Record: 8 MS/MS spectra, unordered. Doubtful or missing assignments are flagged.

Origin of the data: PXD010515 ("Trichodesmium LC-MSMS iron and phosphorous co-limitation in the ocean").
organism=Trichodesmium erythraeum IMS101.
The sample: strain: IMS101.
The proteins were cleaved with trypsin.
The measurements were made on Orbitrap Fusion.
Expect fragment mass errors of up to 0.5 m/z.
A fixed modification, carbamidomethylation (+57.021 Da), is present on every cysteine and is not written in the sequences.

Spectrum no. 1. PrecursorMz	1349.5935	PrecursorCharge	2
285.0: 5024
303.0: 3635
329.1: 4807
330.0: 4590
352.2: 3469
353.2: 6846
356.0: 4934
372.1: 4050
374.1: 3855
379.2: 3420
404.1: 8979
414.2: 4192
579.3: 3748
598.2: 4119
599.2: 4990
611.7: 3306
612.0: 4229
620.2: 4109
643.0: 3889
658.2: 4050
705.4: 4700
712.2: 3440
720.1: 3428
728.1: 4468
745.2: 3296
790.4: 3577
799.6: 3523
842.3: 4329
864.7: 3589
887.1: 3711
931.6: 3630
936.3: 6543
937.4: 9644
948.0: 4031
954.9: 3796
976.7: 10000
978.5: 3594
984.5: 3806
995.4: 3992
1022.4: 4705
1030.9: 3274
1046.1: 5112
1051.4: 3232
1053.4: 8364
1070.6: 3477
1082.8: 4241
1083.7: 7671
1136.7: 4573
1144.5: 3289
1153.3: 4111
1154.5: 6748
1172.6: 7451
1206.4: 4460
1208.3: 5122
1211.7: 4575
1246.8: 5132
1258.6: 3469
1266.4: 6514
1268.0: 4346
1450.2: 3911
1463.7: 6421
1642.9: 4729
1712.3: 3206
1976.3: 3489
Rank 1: SNTAIEEIEEADMITDFNVGDNDR, probability 0.90
PTMs: none | Precursor mass error: +0.5 ppm | Explained intensity: 15% | Bond coverage: 6 of 23 | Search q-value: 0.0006 | Taxon: Trichodesmium erythraeum
Ion assignments:
| m/z | ion |
|---|---|
| 404.1 | y3 |
| 936.3 | y8 |
| 285.0 | b3-H2O |
| 599.2 | b6-NH3 |
| 598.2 | b6-H2O |
| 374.1 | b4 |
| 303.0 | b3 |
| 745.2 | b7 |
| 1051.4 | y9 |

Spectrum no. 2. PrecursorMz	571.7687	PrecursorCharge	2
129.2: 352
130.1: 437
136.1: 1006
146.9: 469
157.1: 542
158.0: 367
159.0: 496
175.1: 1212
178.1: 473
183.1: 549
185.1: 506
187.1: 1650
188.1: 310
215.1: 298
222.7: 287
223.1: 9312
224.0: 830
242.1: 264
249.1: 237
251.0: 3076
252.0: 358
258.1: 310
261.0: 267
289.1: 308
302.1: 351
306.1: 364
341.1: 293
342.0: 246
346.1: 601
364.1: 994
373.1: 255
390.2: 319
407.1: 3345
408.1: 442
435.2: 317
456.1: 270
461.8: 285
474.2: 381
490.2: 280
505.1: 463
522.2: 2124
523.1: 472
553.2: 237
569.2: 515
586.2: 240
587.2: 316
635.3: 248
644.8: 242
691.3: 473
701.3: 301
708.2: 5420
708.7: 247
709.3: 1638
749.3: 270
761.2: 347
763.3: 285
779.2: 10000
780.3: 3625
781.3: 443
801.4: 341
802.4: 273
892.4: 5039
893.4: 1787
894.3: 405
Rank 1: SYIAWDTMR, probability 0.99
PTMs: none | Precursor mass error: +0.2 ppm | Explained intensity: 76% | Bond coverage: 7 of 8 | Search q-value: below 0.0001 | Taxon: Trichodesmium erythraeum
Ion assignments:
| m/z | ion |
|---|---|
| 779.2 | y6 |
| 223.1 | a2 |
| 708.2 | y5 |
| 892.4 | y7 |
| 780.3 | y6 isotope |
| 407.1 | y3 |
| 251.0 | b2 |
| 522.2 | y4 |
| 893.4 | y7 isotope |
| 175.1 | y1 |
| 136.1 | immonium Y |
| 364.1 | b3 |
| 346.1 | b3-H2O |
| 157.1 | y1-H2O |
| 159.0 | immonium W |
| 691.3 | y5-NH3 |
| 523.1 | y4 isotope |
| 505.1 | y4-NH3 |
| 408.1 | y3 isotope |
| 306.1 | y2 |
| 761.2 | y6-H2O |
| 435.2 | b4 |
| 289.1 | y2-NH3 |

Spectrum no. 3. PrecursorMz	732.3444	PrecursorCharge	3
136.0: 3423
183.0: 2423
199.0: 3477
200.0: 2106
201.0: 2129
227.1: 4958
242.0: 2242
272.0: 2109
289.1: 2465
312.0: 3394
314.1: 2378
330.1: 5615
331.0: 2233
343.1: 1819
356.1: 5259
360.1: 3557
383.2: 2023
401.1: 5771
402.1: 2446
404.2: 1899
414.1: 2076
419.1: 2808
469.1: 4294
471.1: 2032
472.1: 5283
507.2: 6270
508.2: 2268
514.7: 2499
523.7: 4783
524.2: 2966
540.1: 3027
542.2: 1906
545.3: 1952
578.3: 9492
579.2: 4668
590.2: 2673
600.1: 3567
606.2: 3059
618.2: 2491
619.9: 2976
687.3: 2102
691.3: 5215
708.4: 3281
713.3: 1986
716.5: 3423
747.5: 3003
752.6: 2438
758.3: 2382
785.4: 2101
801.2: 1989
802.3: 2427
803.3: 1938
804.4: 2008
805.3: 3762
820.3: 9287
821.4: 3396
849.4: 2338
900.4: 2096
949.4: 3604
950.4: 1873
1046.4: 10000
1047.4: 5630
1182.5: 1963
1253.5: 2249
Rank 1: ESMAAQISSDEPEEIAFNVK, probability 0.90
PTMs: none | Precursor mass error: +0.6 ppm | Explained intensity: 50% | Bond coverage: 9 of 19 | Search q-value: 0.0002 | Taxon: Trichodesmium erythraeum
Ion assignments:
| m/z | ion |
|---|---|
| 1046.4 | y9 |
| 578.3 | y5 |
| 820.3 | y7 |
| 507.2 | y4 |
| 401.1 | b4-H2O |
| 1047.4 | y9 isotope |
| 472.1 | b5-H2O |
| 691.3 | y6 |
| 523.7 | y9++ |
| 579.2 | y5 isotope |
| 949.4 | y8 |
| 600.1 | b6-H2O |
| 360.1 | y3 |
| 199.0 | b2-H2O |
| 821.4 | y7 isotope |
| 419.1 | b4 |
| 590.2 | a6 |
| 618.2 | b6 |
| 752.6 | b14++ |
| 802.3 | y7-H2O |
| 508.2 | y4 isotope |
| 801.2 | b8-NH3 |
| 713.3 | b7-H2O |
| 950.4 | y8 isotope |
| 343.1 | y3-NH3 |

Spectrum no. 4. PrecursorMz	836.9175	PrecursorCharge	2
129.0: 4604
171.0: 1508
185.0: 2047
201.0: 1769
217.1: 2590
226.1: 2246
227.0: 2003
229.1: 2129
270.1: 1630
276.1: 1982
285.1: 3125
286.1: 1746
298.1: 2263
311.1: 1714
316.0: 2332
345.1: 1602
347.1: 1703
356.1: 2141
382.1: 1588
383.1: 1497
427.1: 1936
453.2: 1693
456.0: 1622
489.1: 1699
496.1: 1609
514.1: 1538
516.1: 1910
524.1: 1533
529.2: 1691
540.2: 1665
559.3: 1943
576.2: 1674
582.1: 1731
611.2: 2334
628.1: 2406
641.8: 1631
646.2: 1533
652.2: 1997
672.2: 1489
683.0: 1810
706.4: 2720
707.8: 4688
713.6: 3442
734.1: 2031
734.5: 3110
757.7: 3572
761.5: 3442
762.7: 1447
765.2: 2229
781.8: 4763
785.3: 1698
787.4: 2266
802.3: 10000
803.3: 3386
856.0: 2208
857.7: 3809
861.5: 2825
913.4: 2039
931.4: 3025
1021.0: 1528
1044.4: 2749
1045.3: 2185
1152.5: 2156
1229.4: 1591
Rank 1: SEVEALLEPEASAAEK, probability 0.99
PTMs: none | Precursor mass error: +0.1 ppm | Explained intensity: 31% | Bond coverage: 9 of 15 | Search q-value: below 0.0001 | Taxon: Trichodesmium erythraeum
Ion assignments:
| m/z | ion |
|---|---|
| 802.3 | y8 |
| 129.0 | y1-H2O |
| 803.3 | y8 isotope |
| 931.4 | y9 |
| 1044.4 | y10 |
| 217.1 | b2 |
| 611.2 | b6-H2O |
| 316.0 | b3 |
| 298.1 | b3-H2O |
| 1045.3 | y10 isotope |
| 276.1 | y2 |
| 427.1 | b4-H2O |
| 516.1 | b5 |
| 347.1 | y3 |
| 785.3 | y8-NH3 |
| 576.2 | y6 |

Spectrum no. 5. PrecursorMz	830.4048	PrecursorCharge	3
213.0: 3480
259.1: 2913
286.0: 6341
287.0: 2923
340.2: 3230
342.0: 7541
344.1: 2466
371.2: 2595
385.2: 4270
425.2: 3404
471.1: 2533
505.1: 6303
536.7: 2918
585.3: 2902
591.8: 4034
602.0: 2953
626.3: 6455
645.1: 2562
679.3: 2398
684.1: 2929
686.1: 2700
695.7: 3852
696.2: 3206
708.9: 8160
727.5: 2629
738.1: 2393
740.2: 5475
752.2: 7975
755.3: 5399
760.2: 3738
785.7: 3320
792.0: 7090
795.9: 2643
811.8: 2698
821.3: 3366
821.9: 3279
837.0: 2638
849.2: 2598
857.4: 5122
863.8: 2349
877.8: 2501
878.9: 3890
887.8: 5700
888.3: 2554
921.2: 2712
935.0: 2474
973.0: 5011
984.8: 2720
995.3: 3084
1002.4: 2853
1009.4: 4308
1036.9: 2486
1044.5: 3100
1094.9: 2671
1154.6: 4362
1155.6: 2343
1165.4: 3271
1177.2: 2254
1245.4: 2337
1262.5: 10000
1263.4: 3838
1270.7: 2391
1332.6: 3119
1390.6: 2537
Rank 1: ETEELLGDLVKPGQTCCVAQGGK, probability 0.90
PTMs: only the fixed ones | Precursor mass error: -0.5 ppm | Explained intensity: 17% | Bond coverage: 5 of 22 | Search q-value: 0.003 | Taxon: Trichodesmium erythraeum
Ion assignments:
| m/z | ion |
|---|---|
| 1262.5 | y12 |
| 887.8 | y17++ |
| 755.3 | b14++ |
| 695.7 | y13++ |
| 1263.4 | y12 isotope |
| 1165.4 | y11 |
| 371.2 | y4-H2O |
| 1390.6 | y13 |
| 471.1 | b4-H2O |

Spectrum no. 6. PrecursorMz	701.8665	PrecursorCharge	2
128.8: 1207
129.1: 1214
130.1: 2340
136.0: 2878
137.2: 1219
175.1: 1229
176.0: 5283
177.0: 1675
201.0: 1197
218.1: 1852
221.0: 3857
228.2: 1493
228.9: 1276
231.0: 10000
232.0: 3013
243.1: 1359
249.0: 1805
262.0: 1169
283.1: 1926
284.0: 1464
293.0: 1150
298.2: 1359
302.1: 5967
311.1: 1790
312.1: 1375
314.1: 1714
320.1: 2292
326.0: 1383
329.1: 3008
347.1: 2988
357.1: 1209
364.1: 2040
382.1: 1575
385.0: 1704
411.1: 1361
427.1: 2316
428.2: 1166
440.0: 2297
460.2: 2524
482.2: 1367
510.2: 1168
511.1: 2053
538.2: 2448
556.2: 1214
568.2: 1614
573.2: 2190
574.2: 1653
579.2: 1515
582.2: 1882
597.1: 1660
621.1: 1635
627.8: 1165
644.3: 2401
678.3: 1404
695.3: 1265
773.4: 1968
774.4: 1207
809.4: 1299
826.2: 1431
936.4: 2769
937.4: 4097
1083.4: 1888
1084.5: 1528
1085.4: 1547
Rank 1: FGATALM[Oxidation]LAAAHGR, probability 0.75; else other, probability 0.25
Ion assignments:
| m/z | ion |
|---|---|
| 440.0 | y4 |
| 511.1 | y5 |
| 582.2 | y6 |
| 678.3 | y7-NH3 |
| 695.3 | y7 |
| 175.1 | y1 |

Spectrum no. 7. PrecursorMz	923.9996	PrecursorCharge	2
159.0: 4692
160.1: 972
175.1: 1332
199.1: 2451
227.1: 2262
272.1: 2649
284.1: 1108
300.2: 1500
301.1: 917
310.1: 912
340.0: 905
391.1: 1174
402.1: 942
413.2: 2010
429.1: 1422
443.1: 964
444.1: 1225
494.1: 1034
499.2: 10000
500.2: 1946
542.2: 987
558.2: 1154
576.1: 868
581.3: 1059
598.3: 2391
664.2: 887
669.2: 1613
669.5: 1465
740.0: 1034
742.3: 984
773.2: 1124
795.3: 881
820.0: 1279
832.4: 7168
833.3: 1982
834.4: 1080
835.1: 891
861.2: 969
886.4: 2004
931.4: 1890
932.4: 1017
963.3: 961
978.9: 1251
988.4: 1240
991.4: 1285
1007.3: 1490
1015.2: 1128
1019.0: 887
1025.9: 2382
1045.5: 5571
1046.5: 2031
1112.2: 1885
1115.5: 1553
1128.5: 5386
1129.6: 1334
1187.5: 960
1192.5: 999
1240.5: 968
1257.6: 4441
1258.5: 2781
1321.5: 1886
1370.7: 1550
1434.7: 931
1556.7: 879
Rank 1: LIWLEM[Oxidation]GGVYAVPNIR, probability 0.99
PTMs: oxidation on M6 | Precursor mass error: +1.9 ppm | Explained intensity: 46% | Bond coverage: 12 of 15 | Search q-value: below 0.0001 | Taxon: Trichodesmium erythraeum
Ion assignments:
| m/z | ion |
|---|---|
| 499.2 | y4 |
| 832.4 | y7 |
| 1045.5 | y10 |
| 159.0 | immonium W |
| 199.1 | a2 |
| 598.3 | y5 |
| 227.1 | b2 |
| 1046.5 | y10 isotope |
| 413.2 | b3 |
| 833.3 | y7 isotope |
| 500.2 | y4 isotope |
| 931.4 | y8 |
| 1321.5 | y12 |
| 175.1 | y1 |
| 988.4 | y9 |
| 581.3 | y5-NH3 |
| 932.4 | y8 isotope |
| 1192.5 | y11 |
| 402.1 | y3 |
| 1434.7 | y13 |

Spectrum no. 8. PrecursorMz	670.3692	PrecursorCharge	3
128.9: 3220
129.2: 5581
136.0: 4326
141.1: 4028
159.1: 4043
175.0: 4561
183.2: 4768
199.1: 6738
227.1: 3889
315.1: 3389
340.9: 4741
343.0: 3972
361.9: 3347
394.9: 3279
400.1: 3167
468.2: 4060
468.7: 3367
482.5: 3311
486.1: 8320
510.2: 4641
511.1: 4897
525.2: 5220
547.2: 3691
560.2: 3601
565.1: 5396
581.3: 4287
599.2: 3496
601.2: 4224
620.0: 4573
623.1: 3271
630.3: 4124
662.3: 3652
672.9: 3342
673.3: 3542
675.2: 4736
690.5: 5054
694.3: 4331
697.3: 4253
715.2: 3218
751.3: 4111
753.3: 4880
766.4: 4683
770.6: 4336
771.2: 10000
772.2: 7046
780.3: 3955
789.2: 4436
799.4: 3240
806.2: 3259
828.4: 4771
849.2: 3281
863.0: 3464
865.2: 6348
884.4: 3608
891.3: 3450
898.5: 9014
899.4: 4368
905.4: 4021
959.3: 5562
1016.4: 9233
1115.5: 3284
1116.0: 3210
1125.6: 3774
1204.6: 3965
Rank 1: IKELDEVAINIVADTHTK, probability 0.90
PTMs: none | Precursor mass error: +0.8 ppm | Explained intensity: 18% | Bond coverage: 6 of 17 | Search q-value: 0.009 | Taxon: Trichodesmium erythraeum
Ion assignments:
| m/z | ion |
|---|---|
| 771.2 | y7 |
| 898.5 | b8 |
| 486.1 | y4 |
| 620.0 | b11++ |
| 899.4 | b8 isotope |
| 601.2 | y5 |
| 1125.6 | b10 |
| 884.4 | y8 |
| 599.2 | b5 |